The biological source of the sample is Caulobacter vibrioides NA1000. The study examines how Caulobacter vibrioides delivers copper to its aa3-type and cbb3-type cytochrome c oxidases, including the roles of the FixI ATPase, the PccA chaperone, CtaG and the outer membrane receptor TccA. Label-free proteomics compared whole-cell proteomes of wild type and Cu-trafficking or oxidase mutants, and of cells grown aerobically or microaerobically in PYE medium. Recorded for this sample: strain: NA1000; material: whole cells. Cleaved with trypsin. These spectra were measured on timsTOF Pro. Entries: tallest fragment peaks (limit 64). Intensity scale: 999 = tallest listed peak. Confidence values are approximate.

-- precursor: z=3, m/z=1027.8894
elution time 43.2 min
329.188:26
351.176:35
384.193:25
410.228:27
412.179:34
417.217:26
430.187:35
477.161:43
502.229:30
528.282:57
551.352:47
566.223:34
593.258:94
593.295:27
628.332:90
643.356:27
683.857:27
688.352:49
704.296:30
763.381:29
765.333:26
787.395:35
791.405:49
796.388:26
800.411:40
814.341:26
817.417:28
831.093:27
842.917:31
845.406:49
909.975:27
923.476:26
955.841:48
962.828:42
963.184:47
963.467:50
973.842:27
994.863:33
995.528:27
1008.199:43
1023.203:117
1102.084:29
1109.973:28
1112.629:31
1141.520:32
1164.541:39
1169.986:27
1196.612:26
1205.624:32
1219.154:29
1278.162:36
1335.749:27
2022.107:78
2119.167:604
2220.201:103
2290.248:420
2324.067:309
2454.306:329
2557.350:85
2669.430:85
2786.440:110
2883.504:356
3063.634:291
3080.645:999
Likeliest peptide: VVVDNTYATPC[Carbamidomethyl]LTRPLALGADIVVHSATK
Reliability: fairly confident, 90%
Modifications: carbamidomethylation on C11
Mass error: +4.4 ppm
Matched intensity: 34%
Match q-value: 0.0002
Organism: Caulobacter vibrioides
Measured neutral mass: 3080.646 Da
Residues the ladder does not order: V3-D4, C11-K29
Ion assignments:
329.188:26 <?>
351.176:35 <?>
384.193:25 <?>
410.228:27 <?>
412.179:34 <?>
417.217:26 <?>
430.187:35 <?>
477.161:43 <?>
502.229:30 <?>
528.282:57 <?>
551.352:47 <?>
566.223:34 <?>
593.258:94 <?>
593.295:27 <?>
628.332:90 <b6>
643.356:27 <?>
683.857:27 <?>
688.352:49 <?>
704.296:30 <?>
763.381:29 <?>
765.333:26 <?>
787.395:35 <b14-NH3²⁺>
791.405:49 <b7>
796.388:26 <?>
800.411:40 <?>
814.341:26 <?>
817.417:28 <?>
831.093:27 <?>
842.917:31 <?>
845.406:49 <b8-NH3>
909.975:27 <?>
923.476:26 <?>
955.841:48 <?>
962.828:42 <?>
963.184:47 <?>
963.467:50 <b9>
973.842:27 <?>
994.863:33 <y28³⁺>
995.528:27 <?>
1008.199:43 <?>
1023.203:117 <?>
1102.084:29 <y21-NH3²⁺>
1109.973:28 <?>
1112.629:31 <?>
1141.520:32 <?>
1164.541:39 <?>
1169.986:27 <?>
1196.612:26 <?>
1205.624:32 <?>
1219.154:29 <y23-NH3²⁺>
1278.162:36 <y24²⁺>
1335.749:27 <?>
2022.107:78 <y19>
2119.167:604 <y20>
2220.201:103 <y21>
2290.248:420 <?>
2324.067:309 <?>
2454.306:329 <y23>
2557.350:85 <?>
2669.430:85 <y25>
2786.440:110 <?>
2883.504:356 <y27>
3063.634:291 <?>
3080.645:999 <?>